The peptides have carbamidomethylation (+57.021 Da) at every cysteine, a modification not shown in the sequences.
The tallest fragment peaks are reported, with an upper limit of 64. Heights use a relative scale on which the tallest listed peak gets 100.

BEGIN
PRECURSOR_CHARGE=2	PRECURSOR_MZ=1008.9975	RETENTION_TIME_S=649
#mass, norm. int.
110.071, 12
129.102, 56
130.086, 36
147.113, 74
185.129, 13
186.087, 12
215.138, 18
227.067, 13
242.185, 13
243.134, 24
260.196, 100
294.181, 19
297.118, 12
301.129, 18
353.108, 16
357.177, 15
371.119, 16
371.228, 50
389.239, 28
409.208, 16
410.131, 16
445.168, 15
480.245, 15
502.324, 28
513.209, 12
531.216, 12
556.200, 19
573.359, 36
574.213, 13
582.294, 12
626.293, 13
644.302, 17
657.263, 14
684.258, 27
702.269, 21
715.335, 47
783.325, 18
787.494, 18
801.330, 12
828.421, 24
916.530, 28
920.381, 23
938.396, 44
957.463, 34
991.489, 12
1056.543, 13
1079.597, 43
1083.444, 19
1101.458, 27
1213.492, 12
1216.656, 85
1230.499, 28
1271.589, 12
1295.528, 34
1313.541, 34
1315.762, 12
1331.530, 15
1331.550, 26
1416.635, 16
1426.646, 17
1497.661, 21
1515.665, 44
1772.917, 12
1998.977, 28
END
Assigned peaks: 147.113 y1, 260.196 y2, 389.239 y3, 502.324 y4, 573.359 y5, 787.494 y7, 916.530 y8, 1079.597 y9, 1216.656 y10, 1772.917 y16, 574.213 b6, 702.269 b7, 801.330 b8, 938.396 b9, 1101.458 b10, 1230.499 b11, 1331.550 b12, 1515.665 b14, 129.102 y1-18, 130.086 y1-17, 242.185 y2-18, 371.228 y3-18, 227.067 b2-18, 371.119 b4-18, 556.200 b6-18, 684.258 b7-18, 783.325 b8-18, 920.381 b9-18, 1083.444 b10-18, 1313.541 b12-18, 1497.661 b14-18, 185.129 int. LA, 186.087 int. GQ, 215.138 int. TL, 243.134 int. LE, 301.129 int. HY, 531.216 int. HYET, 110.071 immonium H
Peptide call: EDGSGQQVHYETLALELK, 99%
Elemental formula: C87H137N23O32; Intensity explained: 70%; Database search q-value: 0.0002; Neutral mass: 2015.980 Da; Residues the ladder does not order: E1-D2, G3-Q6

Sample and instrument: Sample conditions: material: cells. The proteins were cleaved with trypsin. For these measurements the instrument was Orbitrap Fusion Lumos.